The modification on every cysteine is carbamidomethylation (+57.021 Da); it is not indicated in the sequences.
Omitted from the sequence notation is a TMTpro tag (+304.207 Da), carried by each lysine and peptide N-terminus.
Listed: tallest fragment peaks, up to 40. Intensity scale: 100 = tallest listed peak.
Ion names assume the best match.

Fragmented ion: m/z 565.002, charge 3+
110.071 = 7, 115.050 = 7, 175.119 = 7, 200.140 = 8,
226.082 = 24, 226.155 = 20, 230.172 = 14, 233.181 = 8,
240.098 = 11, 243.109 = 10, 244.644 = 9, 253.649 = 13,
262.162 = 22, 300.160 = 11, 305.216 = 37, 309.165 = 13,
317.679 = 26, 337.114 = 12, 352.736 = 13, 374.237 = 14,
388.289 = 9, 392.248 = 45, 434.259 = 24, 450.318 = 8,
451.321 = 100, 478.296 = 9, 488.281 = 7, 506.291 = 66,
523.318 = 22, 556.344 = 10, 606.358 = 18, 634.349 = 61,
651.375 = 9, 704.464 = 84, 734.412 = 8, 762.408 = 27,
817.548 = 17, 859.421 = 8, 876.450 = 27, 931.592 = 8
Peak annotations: 243.109 -> int(NQ) | 305.216 -> whole tag | 352.736 -> y4++ | 392.248 -> b1 | 451.321 -> y1 | 478.296 -> a2 | 488.281 -> b2-H2O | 506.291 -> b2 | 606.358 -> a3 | 634.349 -> b3 | 651.375 -> y9++ | 704.464 -> y4 | 734.412 -> a4 | 762.408 -> b4 | 817.548 -> y5 | 859.421 -> b5-NH3 | 876.450 -> b5 | 931.592 -> y6
Proposed sequence: SNQQNLGT[Dehydrated]IK (0.85)
PTMs: dehydration on T8
Molecular formula: C61[13C]14H127N17[15N]4O22
Cleavages seen: 7 of 9
Protein: Ribonucleoside-diphosphate reductase large subunit (RRM1, P23921)
Position in protein: 415-424
Protein's organism: Homo sapiens

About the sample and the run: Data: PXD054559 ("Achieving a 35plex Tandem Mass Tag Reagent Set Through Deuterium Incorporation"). Species sampled: Homo sapiens. Conditions of this sample: material: cells. The protein sample was treated with trypsin for digestion. The fragments were produced by HCD.